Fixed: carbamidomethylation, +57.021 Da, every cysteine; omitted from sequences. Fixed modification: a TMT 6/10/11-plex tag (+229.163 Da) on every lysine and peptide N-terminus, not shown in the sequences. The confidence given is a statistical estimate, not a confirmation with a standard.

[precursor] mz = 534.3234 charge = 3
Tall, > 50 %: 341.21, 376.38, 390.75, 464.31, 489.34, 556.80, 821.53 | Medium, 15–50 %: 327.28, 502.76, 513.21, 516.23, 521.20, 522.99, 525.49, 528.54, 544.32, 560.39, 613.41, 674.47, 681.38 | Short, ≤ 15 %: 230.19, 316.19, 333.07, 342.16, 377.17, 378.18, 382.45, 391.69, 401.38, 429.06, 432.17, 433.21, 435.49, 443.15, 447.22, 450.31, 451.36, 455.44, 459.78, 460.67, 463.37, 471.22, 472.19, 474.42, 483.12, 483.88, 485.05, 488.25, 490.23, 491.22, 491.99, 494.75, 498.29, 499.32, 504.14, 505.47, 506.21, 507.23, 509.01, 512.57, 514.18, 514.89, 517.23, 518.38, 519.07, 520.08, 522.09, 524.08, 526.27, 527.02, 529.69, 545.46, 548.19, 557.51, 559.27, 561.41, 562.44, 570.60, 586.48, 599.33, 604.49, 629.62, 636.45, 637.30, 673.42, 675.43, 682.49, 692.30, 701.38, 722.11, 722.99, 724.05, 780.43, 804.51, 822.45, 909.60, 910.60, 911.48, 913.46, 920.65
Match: LSNHVFNALK [0.99]
Molecular formula: C68[13C]8H123N17[15N]2O18; Calculated monoisotopic mass: 1599.9503 Da; Matched intensity: 61%; Cleavages seen: 7 of 9; Order not fixed by the main ion series: L1-N3
Assigned peaks: b4++ at 341.21, y1 at 376.38, b5++ at 390.75, b6++ at 464.31, y2 at 489.34, y2 iso1 at 490.23, a3 at 516.23, b7++ at 521.20, parent-H2O+++ at 528.54, b3 at 544.32, b3 iso1 at 545.46, b8++ at 556.80, y3 at 560.39, y3 iso1 at 561.41, b9++ at 613.41, y4 at 674.47, y4 iso1 at 675.43, b4 at 681.38, b4 iso1 at 682.49, b5 at 780.43, y5 at 821.53, y5 iso1 at 822.45, y6 at 920.65

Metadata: Organism: Homo sapiens. The sample: fraction: 5. Digestion protease: trypsin. MS2 spectra: CID, acquired on Orbitrap Fusion Lumos. MS2 resolution: low (0.5 m/z tolerance).